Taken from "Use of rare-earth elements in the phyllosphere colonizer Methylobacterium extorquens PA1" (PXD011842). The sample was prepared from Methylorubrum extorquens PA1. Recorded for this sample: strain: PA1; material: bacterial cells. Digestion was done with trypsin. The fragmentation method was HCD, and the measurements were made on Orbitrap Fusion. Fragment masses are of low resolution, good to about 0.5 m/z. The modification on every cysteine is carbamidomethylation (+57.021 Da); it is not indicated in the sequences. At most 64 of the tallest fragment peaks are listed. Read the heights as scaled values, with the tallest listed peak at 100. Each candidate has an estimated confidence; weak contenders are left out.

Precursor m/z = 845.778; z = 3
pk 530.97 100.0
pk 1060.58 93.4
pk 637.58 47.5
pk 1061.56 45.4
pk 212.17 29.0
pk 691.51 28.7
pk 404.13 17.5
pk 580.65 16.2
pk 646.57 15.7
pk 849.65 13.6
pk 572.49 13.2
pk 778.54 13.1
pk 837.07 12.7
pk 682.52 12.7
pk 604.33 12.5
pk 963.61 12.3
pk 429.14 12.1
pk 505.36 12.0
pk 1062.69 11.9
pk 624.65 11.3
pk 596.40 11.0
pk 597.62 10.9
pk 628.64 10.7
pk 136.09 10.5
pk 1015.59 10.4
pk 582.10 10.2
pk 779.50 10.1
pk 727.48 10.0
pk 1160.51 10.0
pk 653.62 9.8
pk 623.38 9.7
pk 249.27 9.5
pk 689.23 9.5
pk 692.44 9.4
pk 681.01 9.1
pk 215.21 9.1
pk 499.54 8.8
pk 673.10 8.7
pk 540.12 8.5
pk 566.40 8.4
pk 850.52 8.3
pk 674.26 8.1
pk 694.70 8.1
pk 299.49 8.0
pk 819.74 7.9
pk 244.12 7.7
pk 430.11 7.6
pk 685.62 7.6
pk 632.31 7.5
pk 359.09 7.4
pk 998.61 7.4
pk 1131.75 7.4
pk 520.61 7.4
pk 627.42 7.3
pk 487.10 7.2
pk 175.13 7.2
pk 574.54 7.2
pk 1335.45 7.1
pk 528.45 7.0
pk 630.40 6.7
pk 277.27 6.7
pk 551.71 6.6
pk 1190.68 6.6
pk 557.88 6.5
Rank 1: IYQTSVRGDAVTLAPNASSVTTQR [99%]
PTMs: none
Theoretical neutral mass: 2534.3089 Da
Intensity explained: 52%
Bonds covered: 13 of 23
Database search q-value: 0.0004
From protein: Membrane protein insertase YidC (yidC, A9W590)
Protein positions: 314-337
Protein's organism: Methylorubrum extorquens
Neutral mass: 2534.312 Da
Order not fixed by the main ion series: I1-Y2, Q3-T4, S5-V11, T21-Q23
Peak annotations:
imm. Y: 136.09
y1: 175.13
a2: 249.27
b2: 277.27
y4: 505.36
y10^2: 530.97
y11^2: 566.40
y5: 604.33
b12-H2O^2: 637.58
b12^2: 646.57
y6: 691.51
y7: 778.54
y8: 849.65
y8+i: 850.52
y9: 963.61
y20^2: 1015.59
y10: 1060.58
y10+i: 1061.56
y11: 1131.75
b11: 1190.68